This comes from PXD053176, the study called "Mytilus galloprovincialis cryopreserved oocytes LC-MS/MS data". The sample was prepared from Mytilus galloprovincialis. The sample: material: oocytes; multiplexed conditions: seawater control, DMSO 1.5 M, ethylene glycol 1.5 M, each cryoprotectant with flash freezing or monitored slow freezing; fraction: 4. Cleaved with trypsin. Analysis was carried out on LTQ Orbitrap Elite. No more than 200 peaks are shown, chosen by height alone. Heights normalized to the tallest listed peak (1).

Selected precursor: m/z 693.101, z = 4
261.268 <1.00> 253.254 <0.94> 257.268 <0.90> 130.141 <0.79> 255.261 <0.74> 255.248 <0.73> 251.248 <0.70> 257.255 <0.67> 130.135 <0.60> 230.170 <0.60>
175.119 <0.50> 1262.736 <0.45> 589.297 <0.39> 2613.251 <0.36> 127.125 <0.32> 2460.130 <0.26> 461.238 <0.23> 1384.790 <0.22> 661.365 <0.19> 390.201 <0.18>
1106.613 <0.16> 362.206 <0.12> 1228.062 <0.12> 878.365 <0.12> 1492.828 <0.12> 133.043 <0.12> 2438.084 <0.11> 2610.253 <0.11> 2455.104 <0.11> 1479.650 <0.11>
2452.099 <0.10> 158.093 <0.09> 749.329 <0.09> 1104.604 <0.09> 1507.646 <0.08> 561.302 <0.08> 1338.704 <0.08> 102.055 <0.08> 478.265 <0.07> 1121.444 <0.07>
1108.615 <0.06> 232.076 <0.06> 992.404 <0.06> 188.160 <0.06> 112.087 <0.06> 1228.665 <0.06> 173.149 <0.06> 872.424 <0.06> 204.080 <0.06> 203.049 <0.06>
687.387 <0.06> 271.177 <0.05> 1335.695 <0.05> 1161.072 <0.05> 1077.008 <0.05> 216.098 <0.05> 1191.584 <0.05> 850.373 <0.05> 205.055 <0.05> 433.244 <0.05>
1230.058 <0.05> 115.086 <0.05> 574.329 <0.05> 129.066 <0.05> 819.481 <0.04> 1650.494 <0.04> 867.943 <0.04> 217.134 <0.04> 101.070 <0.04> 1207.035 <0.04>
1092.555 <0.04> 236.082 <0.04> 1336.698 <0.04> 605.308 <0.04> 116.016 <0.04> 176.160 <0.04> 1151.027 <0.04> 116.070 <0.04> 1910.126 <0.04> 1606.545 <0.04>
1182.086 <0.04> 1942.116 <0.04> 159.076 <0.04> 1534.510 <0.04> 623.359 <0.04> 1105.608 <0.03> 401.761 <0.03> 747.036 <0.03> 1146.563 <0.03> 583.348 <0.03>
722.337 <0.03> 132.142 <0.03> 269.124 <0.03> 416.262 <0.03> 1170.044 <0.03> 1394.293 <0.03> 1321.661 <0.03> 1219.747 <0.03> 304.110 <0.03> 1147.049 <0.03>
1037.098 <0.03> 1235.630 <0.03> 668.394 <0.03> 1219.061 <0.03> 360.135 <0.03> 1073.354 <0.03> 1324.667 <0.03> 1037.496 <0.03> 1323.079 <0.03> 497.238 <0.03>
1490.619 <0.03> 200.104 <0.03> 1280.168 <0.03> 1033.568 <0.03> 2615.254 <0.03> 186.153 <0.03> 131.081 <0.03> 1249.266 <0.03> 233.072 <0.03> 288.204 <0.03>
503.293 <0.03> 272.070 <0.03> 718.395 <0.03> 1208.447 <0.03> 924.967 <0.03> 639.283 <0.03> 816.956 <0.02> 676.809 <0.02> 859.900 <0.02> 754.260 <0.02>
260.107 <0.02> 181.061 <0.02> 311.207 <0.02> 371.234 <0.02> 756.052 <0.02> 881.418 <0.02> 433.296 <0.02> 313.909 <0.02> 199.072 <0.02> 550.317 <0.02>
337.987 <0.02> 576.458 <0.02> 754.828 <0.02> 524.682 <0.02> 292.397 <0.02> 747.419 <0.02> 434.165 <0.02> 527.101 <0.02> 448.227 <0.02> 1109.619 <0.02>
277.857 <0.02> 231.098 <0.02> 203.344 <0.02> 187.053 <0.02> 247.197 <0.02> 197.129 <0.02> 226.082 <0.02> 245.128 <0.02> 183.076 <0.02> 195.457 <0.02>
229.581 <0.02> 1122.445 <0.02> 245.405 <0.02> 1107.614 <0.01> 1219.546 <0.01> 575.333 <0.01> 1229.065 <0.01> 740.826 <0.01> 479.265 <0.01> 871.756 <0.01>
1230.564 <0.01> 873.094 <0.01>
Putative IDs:
- (tmt)-C(cam)AQC(cam)ENERTEPFK(tmt)SASQIR 0.99
Mods: a TMT 6/10/11-plex tag on the N-terminus, carbamidomethylation on C1, carbamidomethylation on C4 and a TMT 6/10/11-plex tag on K13; Elemental formula: C109[13C]8H191N33[15N]2O38S2; Calculated mass: 2768.3740 Da; Explained intensity: 36%; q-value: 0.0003; Measured neutral mass: 2768.375 Da
Peak annotations: 175.119 = y1, 288.204 = y2, 416.262 = y3, 503.293 = y4, 574.329 = y5, 661.365 = y6, 583.348 = y8 2+, 1262.736 = y9, 1492.828 = y11, 550.317 = y12 3+, 390.201 = b1, 461.238 = b2, 589.297 = b3, 749.329 = b4, 878.365 = b5, 992.404 = b6, 1121.444 = b7, 639.283 = b8 2+, 1507.646 = b10, 158.093 = y1-NH3, 271.177 = y2-NH3, 623.359 = y9-NH3 2+, 687.387 = y10-H2O 2+, 1146.563 = y17-NH3 2+, 1182.086 = y18-NH3 2+, 1490.619 = b10-NH3, 362.206 = a1, 433.244 = a2, 561.302 = a3, 850.373 = a5, 1479.650 = a10, 360.135 = internal AQC(cam), 101.070 = imm(Q), 102.055 = imm(E), 112.087 = imm(R-NH3), 133.043 = imm(C(cam)), 230.170 = whole tag, 127.125 = tag reporter, 130.135 = tag reporter, 130.141 = tag reporter, 575.333 = y5 13C, 1122.445 = b7 13C